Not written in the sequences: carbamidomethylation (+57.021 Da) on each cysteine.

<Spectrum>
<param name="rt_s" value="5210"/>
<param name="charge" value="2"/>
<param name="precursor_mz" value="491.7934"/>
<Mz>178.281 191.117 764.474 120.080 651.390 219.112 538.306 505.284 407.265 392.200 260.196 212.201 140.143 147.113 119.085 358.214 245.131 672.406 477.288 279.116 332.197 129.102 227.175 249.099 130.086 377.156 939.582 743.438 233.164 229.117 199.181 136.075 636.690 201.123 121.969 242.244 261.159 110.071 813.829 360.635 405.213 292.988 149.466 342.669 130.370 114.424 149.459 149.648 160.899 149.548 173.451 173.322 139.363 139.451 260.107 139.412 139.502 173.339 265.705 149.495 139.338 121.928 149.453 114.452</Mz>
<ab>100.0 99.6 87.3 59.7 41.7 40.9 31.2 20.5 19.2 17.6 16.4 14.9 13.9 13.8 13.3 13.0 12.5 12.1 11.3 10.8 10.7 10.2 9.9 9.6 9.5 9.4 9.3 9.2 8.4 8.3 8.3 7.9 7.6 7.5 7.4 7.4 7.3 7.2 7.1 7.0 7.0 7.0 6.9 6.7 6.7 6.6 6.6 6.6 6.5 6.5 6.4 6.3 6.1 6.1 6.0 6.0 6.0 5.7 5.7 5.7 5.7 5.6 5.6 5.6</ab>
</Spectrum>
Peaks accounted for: Imm-F = 120.080, y1-H2O = 129.102, y1-NH3 = 130.086, y1 = 147.113, a2 = 191.117, int LL-CO = 199.181, b2 = 219.112, int LL = 227.175, int FL-CO = 233.164, int LM = 245.131, y2 = 260.196, int FL = 261.159, int MF = 279.116, b3 = 332.197, int LLM = 358.214, int LMF = 392.200, y3 = 407.265, int FLLM = 505.284, y4 = 538.306, y5 = 651.390, y6 = 764.474
Rank 1: AFLLMFIK
Estimated confidence: 99%
Formula: C50H79N9O9S; Calculated mass: 981.5721 Da; Explained intensity: 57%; Bond coverage: 6 of 7; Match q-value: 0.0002; From protein: Lipopolysaccharide-responsive and beige-like anchor protein (LRBA, P50851); Protein positions: 656-663; Precursor neutral mass: 981.572 Da; Order taken from the database: A1-F2

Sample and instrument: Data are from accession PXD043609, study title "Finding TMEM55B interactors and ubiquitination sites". The origin of the sample is Homo sapiens. Experimental condition: strain: U2OS; material: cells; genotype: overexpression of TMEM55B-GFP; extract: GFP immunoprecipitation, gel bands. The protease here was trypsin. Note that the data were acquired on Orbitrap Fusion Lumos with HCD fragmentation.